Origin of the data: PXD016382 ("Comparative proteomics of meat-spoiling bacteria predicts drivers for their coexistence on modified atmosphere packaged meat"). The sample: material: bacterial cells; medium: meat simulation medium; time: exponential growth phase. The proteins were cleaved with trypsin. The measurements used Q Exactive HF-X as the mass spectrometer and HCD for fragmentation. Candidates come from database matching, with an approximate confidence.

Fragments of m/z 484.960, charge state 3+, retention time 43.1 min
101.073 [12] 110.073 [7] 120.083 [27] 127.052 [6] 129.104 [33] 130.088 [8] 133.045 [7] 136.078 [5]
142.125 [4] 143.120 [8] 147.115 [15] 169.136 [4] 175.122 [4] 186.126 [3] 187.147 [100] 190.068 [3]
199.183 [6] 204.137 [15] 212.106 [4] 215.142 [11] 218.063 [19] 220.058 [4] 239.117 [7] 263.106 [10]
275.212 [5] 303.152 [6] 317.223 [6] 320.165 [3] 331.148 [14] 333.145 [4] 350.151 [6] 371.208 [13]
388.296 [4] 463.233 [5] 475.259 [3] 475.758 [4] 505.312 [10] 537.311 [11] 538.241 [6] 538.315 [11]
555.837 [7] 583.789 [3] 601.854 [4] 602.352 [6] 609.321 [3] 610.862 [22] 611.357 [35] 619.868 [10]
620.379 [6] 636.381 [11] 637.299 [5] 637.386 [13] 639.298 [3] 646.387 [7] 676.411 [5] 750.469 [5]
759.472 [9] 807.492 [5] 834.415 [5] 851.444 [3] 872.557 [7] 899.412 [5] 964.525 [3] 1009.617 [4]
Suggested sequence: TIQTHLLEELKK (confidence 99%)
Monoisotopic mass: 1451.8348 Da
Matched intensity: 52%
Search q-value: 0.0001
Neutral mass: 1451.858 Da
Order taken from the database: none
Ions assigned:
- y1, 147.115
- y2, 275.212
- y3, 388.296
- y5, 646.387
- y6, 759.472
- y7, 872.557
- y8, 1009.617
- y8++, 505.312
- y9++, 555.837
- y10++, 619.868
- y11++, 676.411
- b2, 215.142
- b7, 807.492
- y1-H2O, 129.104
- y1-NH3, 130.088
- y10-H2O++, 610.862
- y10-NH3++, 611.357
- a2, 187.147
- int TH, 239.117
- imm Q, 101.073
- imm H, 110.073
Looks chimeric with: C[Carbamidomethyl]GIVGYIGK/2 at m/z 483.76, with y2 204.137, b2 218.063, y3 317.223, b3 331.148, y5 537.311, y6 636.381